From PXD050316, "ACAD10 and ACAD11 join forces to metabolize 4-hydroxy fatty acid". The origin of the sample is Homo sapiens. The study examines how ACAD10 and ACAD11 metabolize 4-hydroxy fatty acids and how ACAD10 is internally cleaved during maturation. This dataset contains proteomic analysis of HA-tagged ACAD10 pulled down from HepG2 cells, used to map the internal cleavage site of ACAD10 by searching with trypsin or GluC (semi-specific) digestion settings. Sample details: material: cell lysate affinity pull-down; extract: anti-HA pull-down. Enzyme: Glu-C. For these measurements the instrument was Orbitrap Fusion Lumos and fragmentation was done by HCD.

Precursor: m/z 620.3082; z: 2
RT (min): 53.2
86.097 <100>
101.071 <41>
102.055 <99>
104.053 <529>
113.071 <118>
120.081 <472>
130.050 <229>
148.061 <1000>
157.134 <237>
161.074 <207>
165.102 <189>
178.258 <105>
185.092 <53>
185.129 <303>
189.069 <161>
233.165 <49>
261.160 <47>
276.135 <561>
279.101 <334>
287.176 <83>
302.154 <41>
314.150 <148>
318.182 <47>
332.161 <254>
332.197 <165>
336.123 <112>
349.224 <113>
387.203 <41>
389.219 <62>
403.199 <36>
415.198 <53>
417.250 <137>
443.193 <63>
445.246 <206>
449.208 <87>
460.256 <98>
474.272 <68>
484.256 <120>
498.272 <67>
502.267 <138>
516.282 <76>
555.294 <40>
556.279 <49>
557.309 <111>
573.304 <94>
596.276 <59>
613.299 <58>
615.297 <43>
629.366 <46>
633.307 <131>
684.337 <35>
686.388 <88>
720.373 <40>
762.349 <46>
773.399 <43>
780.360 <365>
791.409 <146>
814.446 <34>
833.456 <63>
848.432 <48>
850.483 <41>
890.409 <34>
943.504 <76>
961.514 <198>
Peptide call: ALFQPSFLGME
Estimated probability: 99%
Other candidates: nothing close
Mods: none
Error: +1.0 ppm
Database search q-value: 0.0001
Observed mass: 1238.602 Da
Residues whose order the peaks leave open: A1-L2
Peaks accounted for:
- y1, 148.061
- y2, 279.101
- y3, 336.123
- y4, 449.208
- y5, 596.276
- y7, 780.360
- b2, 185.129
- b3, 332.197
- b4, 460.256
- b5, 557.309
- b7, 791.409
- b9, 961.514
- y1-H2O, 130.050
- y7-H2O, 762.349
- y8-H2O, 890.409
- b7-H2O, 773.399
- b9-H2O, 943.504
- a2, 157.134
- internal GM-CO, 161.074
- internal PS, 185.092
- internal GM, 189.069
- internal LF-CO, 233.165
- internal LF, 261.160
- internal FQ, 276.135
- internal LGM, 302.154
- internal PSF-H2O, 314.150
- internal FLG, 318.182
- internal PSF, 332.161
- internal LFQ, 389.219
- internal PSFL, 445.246
- internal PSFLG, 502.267
- internal PSFLGM, 633.307
- Imm-L/I, 86.097
- Imm-Q, 101.071
- Imm-E, 102.055
- Imm-M, 104.053
- Imm-F, 120.081